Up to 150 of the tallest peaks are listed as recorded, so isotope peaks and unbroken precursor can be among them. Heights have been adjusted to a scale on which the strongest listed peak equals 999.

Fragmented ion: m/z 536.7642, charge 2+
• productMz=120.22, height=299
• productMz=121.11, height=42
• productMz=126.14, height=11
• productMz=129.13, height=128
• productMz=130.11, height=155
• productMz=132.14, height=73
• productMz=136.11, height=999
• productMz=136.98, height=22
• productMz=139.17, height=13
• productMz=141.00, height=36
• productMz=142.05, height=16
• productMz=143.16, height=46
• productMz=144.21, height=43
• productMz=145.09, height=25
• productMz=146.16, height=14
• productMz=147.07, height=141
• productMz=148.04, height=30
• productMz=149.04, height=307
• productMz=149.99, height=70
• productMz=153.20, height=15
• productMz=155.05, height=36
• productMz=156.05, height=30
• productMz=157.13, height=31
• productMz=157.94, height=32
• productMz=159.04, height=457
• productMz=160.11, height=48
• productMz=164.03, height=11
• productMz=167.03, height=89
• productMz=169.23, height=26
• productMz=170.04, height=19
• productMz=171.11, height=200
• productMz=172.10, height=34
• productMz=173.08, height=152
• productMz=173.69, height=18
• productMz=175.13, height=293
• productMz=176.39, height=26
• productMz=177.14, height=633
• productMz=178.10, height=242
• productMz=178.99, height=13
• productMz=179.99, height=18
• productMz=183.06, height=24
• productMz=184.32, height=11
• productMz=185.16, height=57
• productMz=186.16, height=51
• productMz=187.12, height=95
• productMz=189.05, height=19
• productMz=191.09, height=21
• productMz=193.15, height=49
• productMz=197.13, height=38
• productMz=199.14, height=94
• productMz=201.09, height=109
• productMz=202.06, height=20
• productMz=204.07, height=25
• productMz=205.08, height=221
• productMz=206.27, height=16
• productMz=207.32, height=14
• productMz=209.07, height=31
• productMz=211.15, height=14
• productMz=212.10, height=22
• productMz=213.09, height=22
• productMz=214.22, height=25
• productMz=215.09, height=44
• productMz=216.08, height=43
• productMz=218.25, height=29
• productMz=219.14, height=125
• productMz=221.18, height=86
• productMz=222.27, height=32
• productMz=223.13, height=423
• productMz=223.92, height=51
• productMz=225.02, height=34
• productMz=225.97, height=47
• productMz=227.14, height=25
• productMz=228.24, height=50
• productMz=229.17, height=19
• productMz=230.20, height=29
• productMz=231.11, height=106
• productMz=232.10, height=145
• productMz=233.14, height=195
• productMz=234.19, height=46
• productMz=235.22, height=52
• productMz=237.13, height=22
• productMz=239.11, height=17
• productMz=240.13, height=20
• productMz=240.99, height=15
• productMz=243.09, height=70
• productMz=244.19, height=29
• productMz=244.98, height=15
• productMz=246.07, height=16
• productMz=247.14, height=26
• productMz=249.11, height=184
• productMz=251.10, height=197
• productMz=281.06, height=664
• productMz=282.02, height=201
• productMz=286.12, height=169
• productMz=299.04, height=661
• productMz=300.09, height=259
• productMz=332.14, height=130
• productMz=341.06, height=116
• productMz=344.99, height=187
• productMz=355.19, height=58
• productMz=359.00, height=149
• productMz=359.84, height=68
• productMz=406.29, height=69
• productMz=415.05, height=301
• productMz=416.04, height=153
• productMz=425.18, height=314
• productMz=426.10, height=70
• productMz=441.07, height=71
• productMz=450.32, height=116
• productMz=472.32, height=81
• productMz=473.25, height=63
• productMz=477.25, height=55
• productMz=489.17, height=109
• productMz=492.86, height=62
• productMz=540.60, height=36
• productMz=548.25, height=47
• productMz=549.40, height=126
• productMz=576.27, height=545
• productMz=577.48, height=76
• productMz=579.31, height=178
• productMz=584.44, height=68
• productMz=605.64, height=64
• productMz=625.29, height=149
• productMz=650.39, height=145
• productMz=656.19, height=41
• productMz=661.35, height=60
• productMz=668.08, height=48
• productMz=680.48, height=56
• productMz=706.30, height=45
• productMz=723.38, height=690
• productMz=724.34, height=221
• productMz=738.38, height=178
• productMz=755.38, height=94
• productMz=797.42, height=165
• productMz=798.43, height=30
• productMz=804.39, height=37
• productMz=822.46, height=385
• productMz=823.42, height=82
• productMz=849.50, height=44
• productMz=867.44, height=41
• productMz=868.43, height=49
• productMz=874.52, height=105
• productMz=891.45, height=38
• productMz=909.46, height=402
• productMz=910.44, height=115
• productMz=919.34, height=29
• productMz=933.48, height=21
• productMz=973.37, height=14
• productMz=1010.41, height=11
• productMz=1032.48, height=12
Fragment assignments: 175.13 (y1) | 489.17 (y3) | 576.27 (y4) | 723.38 (y5) | 822.46 (y6) | 909.46 (y7) | 251.10 (b2) | 157.13 (y1-H2O) | 286.12 (y2-NH3) | 706.30 (y5-NH3) | 804.39 (y6-H2O) | 891.45 (y7-H2O) | 233.14 (b2-H2O) | 332.14 (b3-H2O) | 223.13 (a2) | 120.22 (imm. F) | 159.04 (imm. W) | 724.34 (y5 13C) | 823.42 (y6 13C) | 910.44 (y7 13C)
Interpretation: YSVFSWQR
Reliability: 0.99
PTMs: none
Precursor mass error: +0.1 ppm
Matched intensity: 29%
Cleavages seen: 6 of 7
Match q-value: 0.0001
Species: Mycolicibacterium smegmatis
Precursor neutral mass: 1071.514 Da
Residues the ladder does not order: W6-Q7

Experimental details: Organism: Mycolicibacterium smegmatis. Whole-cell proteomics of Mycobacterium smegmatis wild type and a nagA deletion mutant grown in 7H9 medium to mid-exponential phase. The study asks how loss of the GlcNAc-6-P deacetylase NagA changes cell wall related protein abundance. Recorded for this sample: material: whole cells; medium: Middlebrook 7H9; time: mid-exponential phase (OD600 0.8); genotype: nagA deletion mutant. Proteolytic enzyme: trypsin. The experiment used Orbitrap Fusion as its mass spectrometer. Fragment masses are of low resolution, good to about 0.5 m/z.